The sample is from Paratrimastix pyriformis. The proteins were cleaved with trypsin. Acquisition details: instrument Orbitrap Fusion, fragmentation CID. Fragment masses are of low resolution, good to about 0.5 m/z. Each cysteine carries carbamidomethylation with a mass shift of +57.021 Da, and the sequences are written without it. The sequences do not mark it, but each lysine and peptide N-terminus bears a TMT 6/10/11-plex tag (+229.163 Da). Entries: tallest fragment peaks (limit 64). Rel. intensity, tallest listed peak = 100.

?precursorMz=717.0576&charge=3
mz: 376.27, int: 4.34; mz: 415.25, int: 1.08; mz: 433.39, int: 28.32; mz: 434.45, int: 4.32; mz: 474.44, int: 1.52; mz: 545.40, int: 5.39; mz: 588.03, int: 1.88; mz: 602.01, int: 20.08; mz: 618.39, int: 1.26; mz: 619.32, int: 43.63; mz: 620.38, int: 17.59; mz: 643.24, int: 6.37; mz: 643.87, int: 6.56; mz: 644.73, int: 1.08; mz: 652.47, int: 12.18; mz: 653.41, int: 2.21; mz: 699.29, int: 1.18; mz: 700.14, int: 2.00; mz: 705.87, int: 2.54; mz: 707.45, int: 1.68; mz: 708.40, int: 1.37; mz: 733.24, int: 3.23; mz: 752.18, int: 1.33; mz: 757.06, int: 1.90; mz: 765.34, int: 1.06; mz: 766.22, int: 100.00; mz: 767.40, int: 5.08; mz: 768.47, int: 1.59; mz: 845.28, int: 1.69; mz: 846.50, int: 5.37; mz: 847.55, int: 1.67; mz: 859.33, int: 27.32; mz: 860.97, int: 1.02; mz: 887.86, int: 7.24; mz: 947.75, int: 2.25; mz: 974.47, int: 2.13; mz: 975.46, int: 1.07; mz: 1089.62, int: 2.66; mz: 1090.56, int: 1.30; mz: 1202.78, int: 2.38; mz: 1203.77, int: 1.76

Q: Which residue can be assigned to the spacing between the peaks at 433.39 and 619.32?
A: The residue matching the gap of 185.93 is tryptophan (W), residue mass 186.08.

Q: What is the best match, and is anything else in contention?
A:
#1 SDDSVLQDITQVWGK [99%]

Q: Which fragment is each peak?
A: 376.27 [y1], 433.39 [y2], 434.45 [y2 iso1], 545.40 [b8++], 602.01 [b9++], 619.32 [y3], 620.38 [y3 iso1], 652.47 [y9++ or b10++], 733.24 [b5], 766.22 [b12++], 859.33 [b13++ or y13++], 887.86 [b14++], 947.75 [y6], 974.47 [b7], 975.46 [b7 iso1], 1089.62 [b8], 1090.56 [b8 iso1], 1202.78 [b9], 1203.77 [b9 iso1]

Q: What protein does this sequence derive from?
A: Ubiquitin carboxyl-terminal hydrolase 47 (PAPYR_2406, A0ABQ8UQC4), residues 171 to 185.

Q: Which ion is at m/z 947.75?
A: That peak, m/z 947.75, is y6: the last 6 residues (TQVWGK), charge 1+.

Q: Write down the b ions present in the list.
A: b5, b7, b8, b9, b12 and b14.

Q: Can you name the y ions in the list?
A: y1, y2, y3 and y6.